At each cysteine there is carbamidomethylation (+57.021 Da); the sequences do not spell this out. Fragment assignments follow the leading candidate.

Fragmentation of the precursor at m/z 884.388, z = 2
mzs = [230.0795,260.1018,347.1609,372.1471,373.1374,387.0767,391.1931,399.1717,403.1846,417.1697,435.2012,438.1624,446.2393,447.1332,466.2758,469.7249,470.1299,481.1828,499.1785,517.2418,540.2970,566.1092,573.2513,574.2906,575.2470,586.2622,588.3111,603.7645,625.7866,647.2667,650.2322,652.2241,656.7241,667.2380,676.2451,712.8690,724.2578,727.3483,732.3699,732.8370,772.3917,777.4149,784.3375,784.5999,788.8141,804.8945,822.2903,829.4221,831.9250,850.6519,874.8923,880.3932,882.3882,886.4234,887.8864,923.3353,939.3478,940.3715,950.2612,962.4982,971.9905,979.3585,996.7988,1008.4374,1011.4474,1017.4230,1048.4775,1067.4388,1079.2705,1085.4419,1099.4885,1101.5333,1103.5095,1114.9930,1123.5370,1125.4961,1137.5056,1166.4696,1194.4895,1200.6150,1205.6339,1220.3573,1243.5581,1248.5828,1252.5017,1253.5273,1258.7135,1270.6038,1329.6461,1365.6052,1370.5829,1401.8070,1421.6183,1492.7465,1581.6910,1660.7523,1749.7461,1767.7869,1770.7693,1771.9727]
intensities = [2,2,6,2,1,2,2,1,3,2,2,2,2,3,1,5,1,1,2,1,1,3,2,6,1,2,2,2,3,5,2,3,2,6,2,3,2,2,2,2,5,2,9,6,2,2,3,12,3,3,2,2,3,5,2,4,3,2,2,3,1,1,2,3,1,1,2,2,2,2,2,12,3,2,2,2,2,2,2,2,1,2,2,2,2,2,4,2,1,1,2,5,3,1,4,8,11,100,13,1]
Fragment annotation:
mz,ion
347.16,y3
373.14,b4
446.24,y4
574.29,y6
667.24,b6
724.26,b7
772.39,y8
829.42,y9
939.35,b9
979.36,b10-NH3
1101.53,y12
1194.49,b12
1248.58,y13
1421.62,b15
1581.69,y16
Match: GEQ(+0.98)GFM(+15.99)GNTGPTGAVGDR [0.95]
Modifications: deamidation on Q3 and oxidation on M6
Calculated monoisotopic mass: 1766.7530 Da
Matched intensity: 17%
Organism: Homo sapiens
Order not fixed by the main ion series: G1-E2, Q3-G4, N8-T9, P11-T12, G13-A14, G16-R18

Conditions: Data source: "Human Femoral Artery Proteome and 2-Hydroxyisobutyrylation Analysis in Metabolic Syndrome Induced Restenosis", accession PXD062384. The material is from Homo sapiens. The study examines how metabolic syndrome relates to restenosis after stenting in peripheral arterial disease, profiling the proteome and lysine 2-hydroxyisobutyrylation (Khib) in human femoral artery tissue. Whole-proteome and Khib-modified peptide analyses were performed on restenotic vessels from patients with and without metabolic syndrome. Proteolysis: trypsin. These spectra were measured on timsTOF Pro. Processing: isotope clusters collapsed and converted to charge 1; other peaks left as measured.